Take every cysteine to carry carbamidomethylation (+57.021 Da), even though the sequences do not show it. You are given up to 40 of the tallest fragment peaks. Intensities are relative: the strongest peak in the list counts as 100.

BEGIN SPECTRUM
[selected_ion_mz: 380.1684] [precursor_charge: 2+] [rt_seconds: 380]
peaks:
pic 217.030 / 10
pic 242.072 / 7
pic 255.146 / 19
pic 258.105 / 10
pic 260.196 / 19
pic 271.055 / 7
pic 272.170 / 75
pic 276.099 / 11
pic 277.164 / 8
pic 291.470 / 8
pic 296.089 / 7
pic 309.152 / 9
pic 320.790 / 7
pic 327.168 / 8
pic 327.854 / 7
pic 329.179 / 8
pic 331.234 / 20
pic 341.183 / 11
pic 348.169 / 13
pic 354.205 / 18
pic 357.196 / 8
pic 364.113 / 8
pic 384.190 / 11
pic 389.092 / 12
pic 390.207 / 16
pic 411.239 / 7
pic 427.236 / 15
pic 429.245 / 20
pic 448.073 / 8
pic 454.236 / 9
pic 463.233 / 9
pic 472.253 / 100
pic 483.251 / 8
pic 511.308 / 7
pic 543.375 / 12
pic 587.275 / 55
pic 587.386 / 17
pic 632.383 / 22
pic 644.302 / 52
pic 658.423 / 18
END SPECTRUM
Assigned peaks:
272.17  y2 +PR
472.25  y4 +AE
587.28  y5 +D
644.30  y6 +G
255.15  y2-NH3
384.19  y3-NH3
454.24  y4-H2O
Top hit: DGDAEPR
P(correct): 0.99
Other contenders: -
Mods: none
Elemental formula: C29H46N10O14
Theoretical neutral mass: 758.3195 Da
Protein's organism: Caulobacter vibrioides
Precursor neutral mass: 758.322 Da

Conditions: Sample species: Caulobacter vibrioides NA1000. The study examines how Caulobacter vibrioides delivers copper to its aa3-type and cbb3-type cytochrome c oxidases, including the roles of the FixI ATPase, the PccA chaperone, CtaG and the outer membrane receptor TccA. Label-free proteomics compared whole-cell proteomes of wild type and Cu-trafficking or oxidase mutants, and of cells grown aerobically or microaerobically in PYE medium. Sample details: strain: NA1000; material: whole cells. The sample was digested using trypsin. Analysis was carried out on timsTOF Pro.